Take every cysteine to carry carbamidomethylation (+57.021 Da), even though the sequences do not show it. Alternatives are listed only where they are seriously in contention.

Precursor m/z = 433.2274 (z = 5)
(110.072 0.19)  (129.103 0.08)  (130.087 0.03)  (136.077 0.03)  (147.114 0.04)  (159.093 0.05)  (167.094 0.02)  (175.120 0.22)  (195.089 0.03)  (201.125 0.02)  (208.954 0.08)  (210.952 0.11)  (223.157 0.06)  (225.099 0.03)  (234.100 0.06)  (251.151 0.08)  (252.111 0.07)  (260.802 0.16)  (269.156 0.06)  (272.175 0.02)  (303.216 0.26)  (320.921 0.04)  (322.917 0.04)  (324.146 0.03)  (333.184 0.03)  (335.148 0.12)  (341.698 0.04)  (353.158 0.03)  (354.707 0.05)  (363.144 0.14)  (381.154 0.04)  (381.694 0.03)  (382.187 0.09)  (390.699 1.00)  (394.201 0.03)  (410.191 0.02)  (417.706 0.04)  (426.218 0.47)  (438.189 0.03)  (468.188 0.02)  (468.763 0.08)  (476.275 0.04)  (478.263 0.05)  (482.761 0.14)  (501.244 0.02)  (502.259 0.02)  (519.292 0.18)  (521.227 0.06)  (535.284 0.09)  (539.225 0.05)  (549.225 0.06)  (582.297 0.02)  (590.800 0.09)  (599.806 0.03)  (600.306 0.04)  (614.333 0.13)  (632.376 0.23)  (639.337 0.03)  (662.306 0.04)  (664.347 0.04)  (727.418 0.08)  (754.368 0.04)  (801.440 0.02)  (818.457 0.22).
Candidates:
1. RRSHQDALEGGHWLSEKR [firm]
PTMs: none
Formula: C91H144N34O28
Calculated mass: 2161.0889 Da
Precursor mass error: +5.4 ppm
Intensity explained: 71%
Bond coverage: 12 of 17
From protein: Dickkopf-like protein 1 (DKKL1, Q9UK85)
Neutral mass: 2161.101 Da
Labelled peaks:
y1	175.120
y2	303.216
y4	519.292
y5	632.376
y6	818.457
y7++	478.263
y9++	535.284
y10++	599.806
b4++	269.156
b5++	333.184
b6++	390.699
b6+++	260.802
b7++	426.218
b8++	482.761
y10-H2O++	590.800
b6-H2O++	381.694
b6-NH3++	382.187
b7-NH3++	417.706
int. GH-CO	167.094
int. GH	195.089
int. LS	201.125
int. SH	225.099
int. GGH	252.111
int. HW	324.146
int. SHQ-H2O	335.148
int. SHQ	353.158
int. HQD	381.154
int. GGHW	438.189
int. SHQD	468.188
Imm-H	110.072
Imm-W	159.093
y10++ iso1	600.306

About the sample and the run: In terms of species, the sample is from Homo sapiens. Digested with trypsin. Precursors were fragmented using HCD.